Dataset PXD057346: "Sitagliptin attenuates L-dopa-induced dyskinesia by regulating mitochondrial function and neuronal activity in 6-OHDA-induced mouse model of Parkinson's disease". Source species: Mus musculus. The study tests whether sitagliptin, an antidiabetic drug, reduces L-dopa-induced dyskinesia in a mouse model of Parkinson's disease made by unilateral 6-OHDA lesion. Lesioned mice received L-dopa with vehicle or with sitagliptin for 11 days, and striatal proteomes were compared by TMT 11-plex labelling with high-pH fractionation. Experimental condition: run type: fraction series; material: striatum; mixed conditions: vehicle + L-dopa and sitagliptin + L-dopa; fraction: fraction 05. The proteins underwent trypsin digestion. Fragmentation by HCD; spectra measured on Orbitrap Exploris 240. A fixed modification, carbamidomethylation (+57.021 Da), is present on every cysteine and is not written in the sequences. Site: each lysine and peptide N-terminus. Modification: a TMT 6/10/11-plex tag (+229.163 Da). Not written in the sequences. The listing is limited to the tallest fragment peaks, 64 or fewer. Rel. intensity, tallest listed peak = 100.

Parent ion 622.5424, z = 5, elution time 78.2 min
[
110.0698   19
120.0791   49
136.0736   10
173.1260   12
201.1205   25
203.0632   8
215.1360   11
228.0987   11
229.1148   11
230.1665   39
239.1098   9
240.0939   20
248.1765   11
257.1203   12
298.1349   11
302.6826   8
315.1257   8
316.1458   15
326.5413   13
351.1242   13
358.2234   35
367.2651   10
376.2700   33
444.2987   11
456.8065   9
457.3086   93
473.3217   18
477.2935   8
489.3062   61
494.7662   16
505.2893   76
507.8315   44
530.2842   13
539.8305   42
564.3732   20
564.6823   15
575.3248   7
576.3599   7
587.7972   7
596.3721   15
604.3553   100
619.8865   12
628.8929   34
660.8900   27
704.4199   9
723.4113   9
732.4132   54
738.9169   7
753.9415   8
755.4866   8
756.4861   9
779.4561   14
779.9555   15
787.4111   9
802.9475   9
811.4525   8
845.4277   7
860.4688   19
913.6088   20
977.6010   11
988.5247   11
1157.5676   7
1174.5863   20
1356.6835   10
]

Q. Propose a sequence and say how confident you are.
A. QFVQQQADLSIDSVELTPM(ox)KK - high, 99%

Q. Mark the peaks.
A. 120.0791 (immonium F), 173.1260 (int(LS-CO)), 201.1205 (int(LS)), 203.0632 (int(DS)), 215.1360 (int(LT)), 229.1148 (int(DL)), 230.1665 (whole tag), 257.1203 (int(QQ)), 298.1349 (int(DLS-H2O)), 315.1257 (int(QAD)), 316.1458 (int(DLS)), 326.5413 (y4 3+), 358.2234 (b1), 367.2651 (y2 2+), 376.2700 (y1), 457.3086 (y4-CH4SO 2+), 477.2935 (a2), 489.3062 (y4 2+), 505.2893 (b2), 507.8315 (y5-CH4SO 2+), 539.8305 (y5 2+), 564.3732 (y6-CH4SO 2+), 576.3599 (a3), 596.3721 (y6 2+), 604.3553 (b3), 628.8929 (y7-CH4SO 2+), 660.8900 (y7 2+), 704.4199 (a4), 732.4132 (b4), 753.9415 (y9 2+), 779.4561 (y10-CH4SO 2+), 779.9555 (y10-CH4SO 2+ iso1), 802.9475 (y10-NH3 2+), 811.4525 (y10 2+), 860.4688 (b5), 913.6088 (y4-CH4SO), 977.6010 (y4), 988.5247 (b6), 1157.5676 (b8-NH3), 1174.5863 (b8), 1356.6835 (b10-H2O)

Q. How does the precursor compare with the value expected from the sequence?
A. The computed m/z is 622.5502; the error is therefore -12.5 ppm.